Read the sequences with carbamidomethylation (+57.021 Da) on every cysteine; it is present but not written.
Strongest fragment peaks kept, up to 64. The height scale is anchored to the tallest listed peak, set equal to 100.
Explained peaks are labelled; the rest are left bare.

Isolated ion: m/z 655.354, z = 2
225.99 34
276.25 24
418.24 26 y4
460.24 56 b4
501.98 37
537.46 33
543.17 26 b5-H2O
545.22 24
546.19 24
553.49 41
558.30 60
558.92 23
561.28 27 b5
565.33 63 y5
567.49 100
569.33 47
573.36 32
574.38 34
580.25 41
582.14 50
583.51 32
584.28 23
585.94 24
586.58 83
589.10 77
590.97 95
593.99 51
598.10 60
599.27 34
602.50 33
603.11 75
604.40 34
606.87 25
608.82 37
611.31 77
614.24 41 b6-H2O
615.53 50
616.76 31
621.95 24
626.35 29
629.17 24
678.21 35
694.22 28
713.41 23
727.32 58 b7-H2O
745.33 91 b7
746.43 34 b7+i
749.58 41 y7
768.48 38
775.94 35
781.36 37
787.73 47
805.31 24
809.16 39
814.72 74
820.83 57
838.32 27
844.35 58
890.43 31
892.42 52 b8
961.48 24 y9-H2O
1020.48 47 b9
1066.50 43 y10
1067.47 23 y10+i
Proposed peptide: DKSETAIFKIAS
ID confidence: 99%
PTMs: none
Elemental formula: C58H96N14O20
Calculated monoisotopic mass: 1308.6925 Da
Explained intensity: 24%
Bonds covered: 6 of 11
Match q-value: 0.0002
Species: Schizosaccharomyces pombe
Measured neutral mass: 1308.693 Da

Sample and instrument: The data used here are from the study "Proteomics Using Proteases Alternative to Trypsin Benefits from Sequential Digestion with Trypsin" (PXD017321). The sample is from Schizosaccharomyces pombe OY26. Sample details: strain: oy26; material: whole cell lysate; extract: in-gel digest with AspN. Peptides were generated by digestion with Asp-N. Tandem mass spectra were obtained on LTQ Orbitrap Elite by means of CID fragmentation. Fragment masses are of low resolution, good to about 0.5 m/z.